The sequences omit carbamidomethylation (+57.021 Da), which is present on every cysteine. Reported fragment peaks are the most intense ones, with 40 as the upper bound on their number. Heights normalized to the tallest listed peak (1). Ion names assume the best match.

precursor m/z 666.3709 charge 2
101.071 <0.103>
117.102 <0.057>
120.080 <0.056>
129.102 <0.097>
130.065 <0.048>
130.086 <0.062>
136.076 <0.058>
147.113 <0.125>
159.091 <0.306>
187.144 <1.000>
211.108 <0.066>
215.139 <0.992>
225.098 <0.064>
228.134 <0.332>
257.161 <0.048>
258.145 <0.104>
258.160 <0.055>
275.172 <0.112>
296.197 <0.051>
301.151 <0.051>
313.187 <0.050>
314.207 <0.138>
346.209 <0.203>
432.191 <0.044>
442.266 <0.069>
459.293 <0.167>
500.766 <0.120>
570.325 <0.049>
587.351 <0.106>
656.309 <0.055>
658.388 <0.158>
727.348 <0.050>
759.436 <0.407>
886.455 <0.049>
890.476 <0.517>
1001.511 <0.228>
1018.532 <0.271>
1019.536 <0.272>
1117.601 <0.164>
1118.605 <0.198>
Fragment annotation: 147.113 y1 +K; 275.172 y2 +Q; 346.209 y3 +A; 459.293 y4 +L; 587.351 y5 +Q; 658.388 y6 +A; 759.436 y7 +T; 890.476 y8 +M; 1018.532 y9 +Q; 1117.601 y10 +V; 215.139 b2 +TL; 314.207 b3 +V; 442.266 b4 +Q; 129.102 y1-H2O; 130.086 y1-NH3; 257.161 y2-H2O; 258.145 y2-NH3; 570.325 y5-NH3; 1001.511 y9-NH3; 500.766 y9-H2O^2; 296.197 b3-H2O; 187.144 a2; 228.134 internal-VQ; 301.151 internal-TAQ; 313.187 internal-AQL; 432.191 internal-QMTA; 101.071 Q immonium; 1019.536 y9+i; 1118.605 y10+i
Interpretation: TLVQMTAQLAQK (almost certain, 99%)
Modifications: none | Chemical formula: C57H102N16O18S | Monoisotopic mass: 1330.7279 Da | Precursor error: -0.5 ppm | Explained intensity: 88% | Bond coverage: 10 of 11 | Residues the ladder does not order: T1-L2

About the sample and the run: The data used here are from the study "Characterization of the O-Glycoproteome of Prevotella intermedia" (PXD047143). The sample was sourced from Prevotella intermedia ATCC 25611 = DSM 20706. Conditions of this sample: strain: ATCC 25611. Peptides were generated by digestion with trypsin. For these measurements the instrument was Orbitrap Fusion Lumos.